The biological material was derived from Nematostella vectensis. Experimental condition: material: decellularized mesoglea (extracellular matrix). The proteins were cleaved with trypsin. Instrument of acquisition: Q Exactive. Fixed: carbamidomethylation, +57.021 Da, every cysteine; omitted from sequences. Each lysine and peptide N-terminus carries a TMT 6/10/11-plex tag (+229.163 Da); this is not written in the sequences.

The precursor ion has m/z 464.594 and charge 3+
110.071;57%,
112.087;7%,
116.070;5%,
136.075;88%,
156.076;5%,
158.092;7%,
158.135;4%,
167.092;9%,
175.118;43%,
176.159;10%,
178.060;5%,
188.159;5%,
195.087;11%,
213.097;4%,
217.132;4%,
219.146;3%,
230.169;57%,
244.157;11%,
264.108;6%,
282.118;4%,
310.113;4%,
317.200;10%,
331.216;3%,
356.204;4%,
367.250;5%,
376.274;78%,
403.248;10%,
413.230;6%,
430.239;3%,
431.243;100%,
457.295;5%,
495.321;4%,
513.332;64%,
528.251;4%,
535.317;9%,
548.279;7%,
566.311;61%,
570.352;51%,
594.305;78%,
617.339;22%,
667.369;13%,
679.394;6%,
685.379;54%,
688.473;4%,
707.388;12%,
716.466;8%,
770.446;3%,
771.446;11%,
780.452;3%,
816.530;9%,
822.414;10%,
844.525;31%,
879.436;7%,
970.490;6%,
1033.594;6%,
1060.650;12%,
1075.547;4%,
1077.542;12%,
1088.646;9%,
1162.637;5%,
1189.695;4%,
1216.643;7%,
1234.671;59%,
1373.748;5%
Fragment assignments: 376.274 y(1) +K, 513.332 y(2) +H, 570.352 y(3) +G, 685.379 y(4) +N(+0.98), 317.200 b(1) +S, 431.243 b(2) +N, 594.305 b(3) +Y, 707.388 b(4) +I, 822.414 b(5) +N(+0.98), 879.436 b(6) +G, 495.321 y(2)-H2O, 667.369 y(4)-H2O, 413.230 b(2)-H2O, 403.248 a(2), 566.311 a(3), 679.394 a(4), 167.092 int(GH-CO), 195.087 int(GH), 310.113 int(N(+0.98)GH), 110.071 imm(H), 136.075 imm(Y), 230.169 tag ion
Peptide: SNYIN(+0.98)GHK (near certain)
Mods: deamidation on N5; Molecular formula: C56[13C]8H100N14[15N]2O18; Monoisotopic mass: 1390.7611 Da; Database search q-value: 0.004; From protein: Peptidase M20 dimerisation domain-containing protein (NEMVEDRAFT_v1g183701, A7RZC0); Protein's organism: Nematostella vectensis; Precursor neutral mass: 1390.760 Da; Order taken from the database: none